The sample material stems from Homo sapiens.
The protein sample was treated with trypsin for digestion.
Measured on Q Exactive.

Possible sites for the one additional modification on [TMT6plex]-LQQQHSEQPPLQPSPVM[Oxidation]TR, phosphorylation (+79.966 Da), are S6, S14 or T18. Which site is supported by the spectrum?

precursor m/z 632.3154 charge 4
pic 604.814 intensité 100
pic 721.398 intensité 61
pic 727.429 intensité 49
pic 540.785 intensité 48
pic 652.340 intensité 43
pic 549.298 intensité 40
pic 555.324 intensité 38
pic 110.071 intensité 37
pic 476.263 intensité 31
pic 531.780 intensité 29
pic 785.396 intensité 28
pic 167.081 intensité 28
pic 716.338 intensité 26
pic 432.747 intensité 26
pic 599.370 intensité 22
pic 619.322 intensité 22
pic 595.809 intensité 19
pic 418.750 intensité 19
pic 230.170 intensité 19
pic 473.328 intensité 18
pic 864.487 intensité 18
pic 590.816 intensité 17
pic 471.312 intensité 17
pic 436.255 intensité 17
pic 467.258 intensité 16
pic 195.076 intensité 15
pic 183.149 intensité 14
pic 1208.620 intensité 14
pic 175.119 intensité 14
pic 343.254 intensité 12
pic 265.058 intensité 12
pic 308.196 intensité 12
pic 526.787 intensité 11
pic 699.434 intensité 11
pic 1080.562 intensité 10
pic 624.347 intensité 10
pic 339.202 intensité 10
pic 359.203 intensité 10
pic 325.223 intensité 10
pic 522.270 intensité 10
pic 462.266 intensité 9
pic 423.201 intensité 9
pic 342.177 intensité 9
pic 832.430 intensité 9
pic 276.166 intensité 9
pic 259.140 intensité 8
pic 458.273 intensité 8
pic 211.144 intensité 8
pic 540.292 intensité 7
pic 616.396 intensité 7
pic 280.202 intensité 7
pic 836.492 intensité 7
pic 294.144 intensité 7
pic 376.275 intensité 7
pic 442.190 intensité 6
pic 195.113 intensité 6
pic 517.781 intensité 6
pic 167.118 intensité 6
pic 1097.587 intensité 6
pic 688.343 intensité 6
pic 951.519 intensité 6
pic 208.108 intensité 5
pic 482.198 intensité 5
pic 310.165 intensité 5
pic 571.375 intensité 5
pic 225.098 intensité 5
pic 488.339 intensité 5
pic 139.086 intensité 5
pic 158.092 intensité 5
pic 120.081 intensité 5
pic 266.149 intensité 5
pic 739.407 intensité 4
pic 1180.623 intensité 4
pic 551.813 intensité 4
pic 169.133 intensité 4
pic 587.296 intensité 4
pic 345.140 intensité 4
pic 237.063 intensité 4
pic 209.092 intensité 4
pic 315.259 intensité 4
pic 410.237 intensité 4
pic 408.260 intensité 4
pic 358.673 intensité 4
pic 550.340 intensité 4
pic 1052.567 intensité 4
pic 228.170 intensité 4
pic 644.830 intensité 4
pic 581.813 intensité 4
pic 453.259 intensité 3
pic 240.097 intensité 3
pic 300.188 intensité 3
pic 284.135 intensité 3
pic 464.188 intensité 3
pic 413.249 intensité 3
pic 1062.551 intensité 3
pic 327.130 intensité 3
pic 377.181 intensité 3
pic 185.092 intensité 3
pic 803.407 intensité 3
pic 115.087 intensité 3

The evidence from y3+ at 423.201, y4+ at 522.270 and y5+ at 619.322 fits S14 and not T18. It is S14, and not S6, that fits b6++ at 476.263, b7++ at 540.785 and b8++ at 604.814. Answer: S14 ([TMT6plex]-LQQQHSEQPPLQPS[Phospho]PVM[Oxidation]TR).

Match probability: 0.99
Annotated peaks:
y1+ 175.119
y2+ 276.166
y3+ 423.201
y4+ 522.270
y5+ 619.322
y5++ 310.165
y7++ 442.190
b1+ 343.254
b2+ 471.312
b3+ 599.370
b4+ 727.429
b5+ 864.487
b5++ 432.747
b6+ 951.519
b6++ 476.263
b7+ 1080.562
b7++ 540.785
b8+ 1208.620
b8++ 604.814
y1-NH3+ 158.092
y2-NH3+ 259.140
y3-CH4SO+ 359.203
y4-CH4SO+ 458.273
y5-CH4SO+ 555.324
y6-H3PO4+ 688.343
y7-H3PO4+ 785.396
b6-H2O++ 467.258
b7-H2O+ 1062.551
b7-H2O++ 531.780
b8-H2O++ 595.809
b9-NH3++ 644.830
a1+ 315.259
a3+ 571.375
a4+ 699.434
a5+ 836.492
a7+ 1052.567
a8+ 1180.623
internal PP-CO 167.118
internal PL-CO 183.149
internal PP 195.113
internal PL 211.144
internal HS 225.098
internal PS[Phospho]-CO 237.063
internal PS[Phospho] 265.058
internal PPL 308.196
internal SEQ-H2O 327.130
internal PLQ 339.202
internal SEQ 345.140
internal QPPL 436.255
internal QHSE 482.198
H immonium 110.071
whole tag 230.170